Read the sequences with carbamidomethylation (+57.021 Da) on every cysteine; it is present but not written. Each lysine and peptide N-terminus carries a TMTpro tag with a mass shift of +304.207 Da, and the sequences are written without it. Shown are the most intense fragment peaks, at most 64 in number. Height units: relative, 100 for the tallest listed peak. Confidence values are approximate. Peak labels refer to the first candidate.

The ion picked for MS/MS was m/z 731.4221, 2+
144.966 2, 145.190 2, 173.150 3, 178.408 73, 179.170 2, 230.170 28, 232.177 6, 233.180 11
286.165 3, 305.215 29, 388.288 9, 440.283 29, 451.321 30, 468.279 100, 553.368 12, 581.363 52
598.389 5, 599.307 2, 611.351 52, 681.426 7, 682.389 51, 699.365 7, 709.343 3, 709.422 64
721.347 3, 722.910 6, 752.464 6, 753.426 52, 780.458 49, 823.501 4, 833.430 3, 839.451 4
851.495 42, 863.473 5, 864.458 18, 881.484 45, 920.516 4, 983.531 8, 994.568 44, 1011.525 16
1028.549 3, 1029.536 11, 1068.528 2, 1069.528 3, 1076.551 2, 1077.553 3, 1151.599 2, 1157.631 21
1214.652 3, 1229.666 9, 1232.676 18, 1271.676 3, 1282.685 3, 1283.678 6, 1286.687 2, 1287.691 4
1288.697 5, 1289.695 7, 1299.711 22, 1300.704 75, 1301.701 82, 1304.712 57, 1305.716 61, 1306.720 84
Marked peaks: 451.321 [y1 +K]; 611.351 [y2 +C]; 682.389 [y3 +A]; 753.426 [y4 +A]; 881.484 [y5 +Q]; 994.568 [y6 +I]; 468.279 [b1 +Y]; 581.363 [b2 +I]; 709.422 [b3 +Q]; 780.458 [b4 +A]; 851.495 [b5 +A]; 1011.525 [b6 +C]; 864.458 [y5-NH3]; 440.283 [a1]; 553.368 [a2]; 681.426 [a3]; 752.464 [a4]; 823.501 [a5]; 983.531 [a6]; 722.910 [p-NH3^2+]; 305.215 [whole tag]
Proposed peptide: YIQAACK, probability 0.99
Modifications: only the fixed ones; Elemental formula: C53[13C]14H110N12[15N]4O17S; Calculated mass: 1460.8307 Da; Error: -0.7 ppm; Matched intensity: 52%; Bond coverage: 6 of 6; Precursor neutral mass: 1460.830 Da

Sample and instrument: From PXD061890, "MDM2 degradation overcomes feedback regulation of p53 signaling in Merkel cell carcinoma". Biological source: Homo sapiens. The proteins underwent trypsin digestion. Mass spectrometer: Orbitrap Fusion Lumos. Fragmentation method: HCD.